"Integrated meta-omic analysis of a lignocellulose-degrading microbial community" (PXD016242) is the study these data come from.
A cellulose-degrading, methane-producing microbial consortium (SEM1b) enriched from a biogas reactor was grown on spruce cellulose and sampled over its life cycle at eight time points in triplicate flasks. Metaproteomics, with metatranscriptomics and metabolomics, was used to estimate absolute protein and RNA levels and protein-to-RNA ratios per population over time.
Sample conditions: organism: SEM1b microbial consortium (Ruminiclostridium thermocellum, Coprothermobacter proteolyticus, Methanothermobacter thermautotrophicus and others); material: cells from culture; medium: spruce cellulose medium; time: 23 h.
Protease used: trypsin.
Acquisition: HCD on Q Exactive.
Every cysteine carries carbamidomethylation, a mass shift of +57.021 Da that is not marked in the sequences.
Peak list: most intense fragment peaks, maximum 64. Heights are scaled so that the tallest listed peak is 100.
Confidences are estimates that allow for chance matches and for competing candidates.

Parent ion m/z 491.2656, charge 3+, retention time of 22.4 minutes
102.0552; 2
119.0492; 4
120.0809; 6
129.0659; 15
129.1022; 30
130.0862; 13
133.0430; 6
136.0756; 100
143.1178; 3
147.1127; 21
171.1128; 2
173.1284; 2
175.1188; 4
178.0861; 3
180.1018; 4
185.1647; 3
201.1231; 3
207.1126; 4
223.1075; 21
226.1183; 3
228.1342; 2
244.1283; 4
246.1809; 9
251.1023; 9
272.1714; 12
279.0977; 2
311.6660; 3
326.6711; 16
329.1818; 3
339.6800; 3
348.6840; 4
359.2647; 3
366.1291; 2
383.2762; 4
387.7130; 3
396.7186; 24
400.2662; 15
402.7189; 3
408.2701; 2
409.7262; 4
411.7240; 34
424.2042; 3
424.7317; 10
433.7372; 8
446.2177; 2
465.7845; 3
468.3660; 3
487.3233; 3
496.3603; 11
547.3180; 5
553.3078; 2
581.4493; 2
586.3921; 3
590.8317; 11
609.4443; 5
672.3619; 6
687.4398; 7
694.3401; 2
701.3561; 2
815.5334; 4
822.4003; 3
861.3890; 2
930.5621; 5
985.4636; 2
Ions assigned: b2 at 129.0659 | y1-H2O at 129.1022 | y1-NH3 at 130.0862 | imm Y at 136.0756 | y1 at 147.1127 | int. TV-CO at 173.1284 | int. TV at 201.1231 | int. YS-CO at 223.1075 | int. VQ at 228.1342 | int. DK at 244.1283 | y2 at 246.1809 | int. YS at 251.1023 | int. YD at 279.0977 | int. TVQ at 329.1818 | y3 at 359.2647 | int. SYD at 366.1291 | y7++ at 408.2701 | y8++ at 465.7845 | y4 at 487.3233 | y9++ at 547.3180 | y5 at 586.3921 | y10++ at 590.8317 | y11++ at 672.3619 | y6 at 687.4398 | y7 at 815.5334 | y8 at 930.5621 | b9 at 985.4636
Proposed sequence: GAYSYDKTVQIVK
Chance of being right: 99%
Modifications: none
Elemental formula: C67H106N16O21
Theoretical neutral mass: 1470.7718 Da
Precursor mass error: +2.1 ppm
Explained intensity: 57%
Backbone bonds with an ion: 11 of 12
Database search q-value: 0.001
Protein match: Extracellular solute-binding protein family 1 (Cthe_1020, A3DE73)
Protein's organism: Acetivibrio thermocellus
Observed mass: 1470.775 Da